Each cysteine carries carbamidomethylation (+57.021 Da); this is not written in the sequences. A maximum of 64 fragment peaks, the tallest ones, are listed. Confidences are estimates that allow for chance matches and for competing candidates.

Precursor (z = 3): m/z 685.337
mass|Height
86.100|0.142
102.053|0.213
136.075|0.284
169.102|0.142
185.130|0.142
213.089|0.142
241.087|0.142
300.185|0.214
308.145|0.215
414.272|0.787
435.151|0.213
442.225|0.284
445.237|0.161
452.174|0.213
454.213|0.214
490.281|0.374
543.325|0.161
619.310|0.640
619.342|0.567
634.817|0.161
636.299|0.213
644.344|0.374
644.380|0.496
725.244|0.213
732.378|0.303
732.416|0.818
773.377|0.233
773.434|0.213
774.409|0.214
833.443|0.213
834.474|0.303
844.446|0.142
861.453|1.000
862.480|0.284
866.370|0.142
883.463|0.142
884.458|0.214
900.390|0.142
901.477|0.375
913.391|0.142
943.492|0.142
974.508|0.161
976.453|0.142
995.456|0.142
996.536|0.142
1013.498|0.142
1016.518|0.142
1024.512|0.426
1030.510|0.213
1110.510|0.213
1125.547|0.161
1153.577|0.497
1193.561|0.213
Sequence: RAYVEIEYEQETEPVAK
Confidence: fairly high
Not ruled out: none
Mods: none
Protein: Protein MAK16 homolog (MAK16, Q9BXY0)
Position in protein: 280-296
Species: Homo sapiens
Precursor neutral mass: 2052.989 Da
Peak labels: 414.272 y4, 901.477 y8, 1030.510 y9, 1193.561 y10, 490.281 b4, 619.310 b5, 732.416 b6, 861.453 b7, 1024.512 b8, 883.463 y8-H2O, 442.225 y8-H2O 2+, 1013.498 y9-NH3, 136.075 imm Y

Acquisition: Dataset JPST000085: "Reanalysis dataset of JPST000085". The sample derives from Homo sapiens. Deep single-shot proteome profiling of a human induced pluripotent stem cell line using a two-meter monolithic silica C18 capillary column without prefractionation. There are no experimental groups; runs appear to be repeated analyses of three samples. iPSC (585A1) protein digest analysed without prefractionation on a 2-m monolithic silica C18 capillary column, TripleTOF 5600; searched with ProteinPilot, X!Tandem and Comet against UniProt/Swiss-Prot human, 1% FDR. Conditions of this sample: strain: 585A1 induced pluripotent stem cell line; material: cells. The digesting enzyme was trypsin. Measured on TripleTOF 5600.